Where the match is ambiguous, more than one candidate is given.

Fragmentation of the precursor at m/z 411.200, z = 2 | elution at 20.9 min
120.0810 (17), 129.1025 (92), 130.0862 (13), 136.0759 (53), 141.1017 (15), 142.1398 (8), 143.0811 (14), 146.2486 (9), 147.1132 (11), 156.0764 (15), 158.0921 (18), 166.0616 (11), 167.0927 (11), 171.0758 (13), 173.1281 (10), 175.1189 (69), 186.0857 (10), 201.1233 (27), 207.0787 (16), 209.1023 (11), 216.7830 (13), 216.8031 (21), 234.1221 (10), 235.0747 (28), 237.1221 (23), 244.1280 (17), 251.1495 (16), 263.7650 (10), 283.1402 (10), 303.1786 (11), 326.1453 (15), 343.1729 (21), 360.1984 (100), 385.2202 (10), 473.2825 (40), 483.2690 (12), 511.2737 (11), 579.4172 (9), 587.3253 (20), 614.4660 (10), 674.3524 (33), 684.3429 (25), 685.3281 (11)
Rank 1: M[Oxidation]SNIGQR, 0.98
Modifications: oxidation on M1
Formula: C31H56N12O12S
Intensity explained: 40%
Bond coverage: 6 of 6
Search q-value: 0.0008
Measured neutral mass: 820.385 Da
Residues the ladder does not order: none
Identified fragments:
158.0921 → y1-NH3
171.0758 → b2-CH4SO
175.1189 → y1
207.0787 → a2
235.0747 → b2
303.1786 → y2
343.1729 → y3-NH3
360.1984 → y3
473.2825 → y4
587.3253 → y5
674.3524 → y6

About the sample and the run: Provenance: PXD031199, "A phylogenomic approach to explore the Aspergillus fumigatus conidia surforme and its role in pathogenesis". Experimental condition: material: conidial surface peptides (trypsin shaving); medium: potato dextrose agar. The protein sample was treated with trypsin for digestion. Acquisition was done on Q Exactive HF.